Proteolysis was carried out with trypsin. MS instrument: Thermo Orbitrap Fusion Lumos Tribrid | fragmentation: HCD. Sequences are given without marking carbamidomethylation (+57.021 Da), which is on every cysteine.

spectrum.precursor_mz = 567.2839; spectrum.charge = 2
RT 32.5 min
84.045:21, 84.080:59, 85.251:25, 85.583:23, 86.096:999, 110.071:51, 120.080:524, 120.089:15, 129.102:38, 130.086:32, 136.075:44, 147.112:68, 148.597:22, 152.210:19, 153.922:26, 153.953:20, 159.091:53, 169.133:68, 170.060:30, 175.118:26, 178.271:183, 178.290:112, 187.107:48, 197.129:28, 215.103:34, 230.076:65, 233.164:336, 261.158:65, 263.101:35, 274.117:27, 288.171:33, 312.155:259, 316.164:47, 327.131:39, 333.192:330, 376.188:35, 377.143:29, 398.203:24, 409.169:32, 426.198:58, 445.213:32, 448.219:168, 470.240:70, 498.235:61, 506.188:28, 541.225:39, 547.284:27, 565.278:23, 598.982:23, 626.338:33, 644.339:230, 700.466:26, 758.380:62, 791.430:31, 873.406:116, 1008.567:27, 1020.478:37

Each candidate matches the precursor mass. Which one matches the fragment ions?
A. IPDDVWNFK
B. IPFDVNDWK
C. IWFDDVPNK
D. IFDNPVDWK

D
For the b and y ions, the match counts are 2 for A, 4 for B, 4 for C and 10 for D.

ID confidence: 0.99
Marked peaks: {"Imm-K-NH3": 84.080, "Imm-L/I": 86.096, "Imm-F": 120.080, "y1-H2O": 129.102, "y1-NH3": 130.086, "y1": 147.112, "Imm-W": 159.091, "int. PV-CO": 169.133, "int. VD-CO": 187.107, "int. PV": 197.129, "int. VD": 215.103, "int. DN": 230.076, "a2": 233.164, "b2": 261.158, "int. FD": 263.101, "int. PVD": 312.155, "y2-NH3": 316.164, "int. DNP": 327.131, "y2": 333.192, "b3": 376.188, "int. FDN": 377.143, "int. DNPV": 426.198, "y3": 448.219, "int. PVDW": 498.235, "y4": 547.284, "y5": 644.339, "y6": 758.380, "y7": 873.406, "y8": 1020.478}